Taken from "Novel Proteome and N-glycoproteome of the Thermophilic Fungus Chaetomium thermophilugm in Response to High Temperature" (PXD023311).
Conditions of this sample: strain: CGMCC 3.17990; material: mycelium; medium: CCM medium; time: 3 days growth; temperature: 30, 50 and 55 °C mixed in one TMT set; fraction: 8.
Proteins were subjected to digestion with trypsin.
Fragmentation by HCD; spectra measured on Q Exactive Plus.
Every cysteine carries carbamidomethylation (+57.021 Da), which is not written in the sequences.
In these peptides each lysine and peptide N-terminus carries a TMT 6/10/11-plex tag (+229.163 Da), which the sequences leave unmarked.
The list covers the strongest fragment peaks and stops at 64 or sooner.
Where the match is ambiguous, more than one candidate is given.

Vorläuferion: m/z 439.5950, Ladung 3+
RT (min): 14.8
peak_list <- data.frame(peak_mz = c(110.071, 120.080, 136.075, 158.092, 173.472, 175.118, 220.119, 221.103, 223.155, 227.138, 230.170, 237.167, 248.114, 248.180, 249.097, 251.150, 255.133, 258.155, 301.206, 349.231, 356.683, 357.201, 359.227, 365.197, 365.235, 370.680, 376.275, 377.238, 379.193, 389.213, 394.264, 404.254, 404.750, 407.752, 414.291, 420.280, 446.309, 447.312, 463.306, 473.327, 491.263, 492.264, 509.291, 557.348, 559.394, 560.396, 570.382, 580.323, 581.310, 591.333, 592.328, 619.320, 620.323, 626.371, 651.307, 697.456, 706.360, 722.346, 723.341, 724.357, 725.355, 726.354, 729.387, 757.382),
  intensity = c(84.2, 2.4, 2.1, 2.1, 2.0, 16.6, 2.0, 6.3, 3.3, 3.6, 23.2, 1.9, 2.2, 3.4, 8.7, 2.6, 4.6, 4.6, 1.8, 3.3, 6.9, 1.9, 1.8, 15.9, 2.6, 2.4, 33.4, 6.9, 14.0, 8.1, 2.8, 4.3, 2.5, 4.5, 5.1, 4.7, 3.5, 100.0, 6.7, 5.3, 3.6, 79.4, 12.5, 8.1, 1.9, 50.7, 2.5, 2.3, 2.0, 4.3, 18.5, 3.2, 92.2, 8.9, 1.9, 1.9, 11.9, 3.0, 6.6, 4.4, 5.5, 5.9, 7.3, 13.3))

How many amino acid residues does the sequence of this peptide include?
7 residues in total.

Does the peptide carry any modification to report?
No modifications to list.

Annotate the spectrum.
mz,ion
376.275,y1
447.312,y2
560.396,y3
697.456,y4
349.231,y4²⁺
377.238,b1
492.264,b2
620.323,b3
757.382,b4
379.193,b4²⁺
404.750,y5-NH3²⁺
370.680,b4-NH3²⁺
592.328,a3
729.387,a4
223.155,int. HL-CO
251.150,int. HL
110.071,imm. H
120.080,imm. F
230.170,intact tag

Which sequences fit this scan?
1) FDQHLAK - 0.99